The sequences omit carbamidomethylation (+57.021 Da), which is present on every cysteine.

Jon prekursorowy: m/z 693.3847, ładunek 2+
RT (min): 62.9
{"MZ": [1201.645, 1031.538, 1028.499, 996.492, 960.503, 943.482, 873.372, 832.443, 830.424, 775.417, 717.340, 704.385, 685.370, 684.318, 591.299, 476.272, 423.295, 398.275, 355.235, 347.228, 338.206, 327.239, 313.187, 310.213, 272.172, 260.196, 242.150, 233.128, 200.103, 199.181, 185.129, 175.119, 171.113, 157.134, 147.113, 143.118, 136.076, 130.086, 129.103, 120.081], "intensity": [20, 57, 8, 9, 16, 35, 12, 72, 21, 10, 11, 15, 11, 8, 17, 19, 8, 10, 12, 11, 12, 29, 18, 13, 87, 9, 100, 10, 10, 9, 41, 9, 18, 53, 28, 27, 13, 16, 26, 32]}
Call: ALGLAQGALDETVK
Conf.: near certain
Modifications: none | Elemental formula: C60H104N16O21 | Calculated monoisotopic mass: 1384.7562 Da | Precursor mass error: -1.0 ppm | Explained intensity: 69% | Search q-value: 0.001 | Taxon: Clostridioides difficile | Observed mass: 1384.755 Da
Marked peaks:
mz,ion
129.103,y1-18
130.086,y1-17
143.118,LG-28 internal
147.113,y1
157.134,a2
171.113,LG internal
185.129,b2
200.103,AQ internal
242.150,b3
313.187,LAQ internal
327.239,a4
347.228,y3
355.235,b4
476.272,y4
591.299,y5
704.385,y6
775.417,y7
832.443,y8
943.482,y9-17
960.503,y9
1031.538,y10
1201.645,y12

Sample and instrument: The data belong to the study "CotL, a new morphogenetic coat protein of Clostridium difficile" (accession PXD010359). Material from Clostridioides difficile 630 was analysed. Sample details: strain: 630; material: spores; extract: total spore proteins, urea 8 M. The proteins had been digested by trypsin. Fragmentation: HCD; instrument: Q Exactive HF.